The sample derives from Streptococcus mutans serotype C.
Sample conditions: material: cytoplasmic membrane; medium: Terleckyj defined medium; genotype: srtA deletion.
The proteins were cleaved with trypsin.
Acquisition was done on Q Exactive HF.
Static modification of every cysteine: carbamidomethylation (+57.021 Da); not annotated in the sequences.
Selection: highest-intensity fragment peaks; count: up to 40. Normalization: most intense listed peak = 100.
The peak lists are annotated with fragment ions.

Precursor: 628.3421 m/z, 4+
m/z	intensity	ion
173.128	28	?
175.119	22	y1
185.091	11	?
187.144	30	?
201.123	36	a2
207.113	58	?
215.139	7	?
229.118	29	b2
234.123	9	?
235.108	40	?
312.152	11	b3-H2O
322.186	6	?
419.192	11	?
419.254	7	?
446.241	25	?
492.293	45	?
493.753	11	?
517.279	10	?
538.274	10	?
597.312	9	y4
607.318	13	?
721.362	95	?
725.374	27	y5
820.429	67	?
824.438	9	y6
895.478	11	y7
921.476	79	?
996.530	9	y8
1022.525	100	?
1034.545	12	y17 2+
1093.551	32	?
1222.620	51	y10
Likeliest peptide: IDTINFQTVKKPETAVQMYKR (0.90)
Modifications: none
Elemental formula: C112H184N30O33S
Theoretical neutral mass: 2509.3363 Da
Precursor mass error: +1.2 ppm
Intensity explained: 25%
Bond coverage: 9 of 20
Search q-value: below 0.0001
From protein: Oligopeptide ABC transporter, substrate-binding protein OppA (oppA, Q8DW25)
Location: 246-266
Looks chimeric with: YATTVNDGIFR (2+), giving b2 = 235.11 | y2 = 322.19 | y4 = 492.29 | y5 = 607.32 | y6 = 721.36 | y7 = 820.43 | y8 = 921.48 | y9 = 1022.53